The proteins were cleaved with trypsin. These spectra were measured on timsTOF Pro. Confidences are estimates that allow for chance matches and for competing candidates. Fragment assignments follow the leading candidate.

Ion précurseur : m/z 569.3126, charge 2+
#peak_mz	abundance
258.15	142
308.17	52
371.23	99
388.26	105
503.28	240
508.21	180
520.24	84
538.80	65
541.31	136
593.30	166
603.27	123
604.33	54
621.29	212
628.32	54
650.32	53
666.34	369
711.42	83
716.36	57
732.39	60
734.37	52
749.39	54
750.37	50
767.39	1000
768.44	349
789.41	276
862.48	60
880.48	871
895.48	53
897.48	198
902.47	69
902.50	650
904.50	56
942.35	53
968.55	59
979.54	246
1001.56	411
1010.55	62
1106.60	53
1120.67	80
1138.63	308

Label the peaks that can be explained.
388.26: y3+ +QLK | 503.28: y4+ +D | 666.34: y5+ +Y | 767.39: y6+ +T | 880.48: y7+ +I | 979.54: y8+ +V | 258.15: b3+ +SAV | 371.23: b4+ +I | 750.37: b7+ +TYD | 749.39: y6-H2O+ | 508.21: internal-TYDQ | 520.24: internal-YDQL

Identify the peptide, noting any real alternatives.
  SAVITYDQLK, probability 99%

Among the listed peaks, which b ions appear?
b3, b4 and b7.

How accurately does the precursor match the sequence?
A theoretical m/z of 569.3111 puts the error at +2.6 ppm.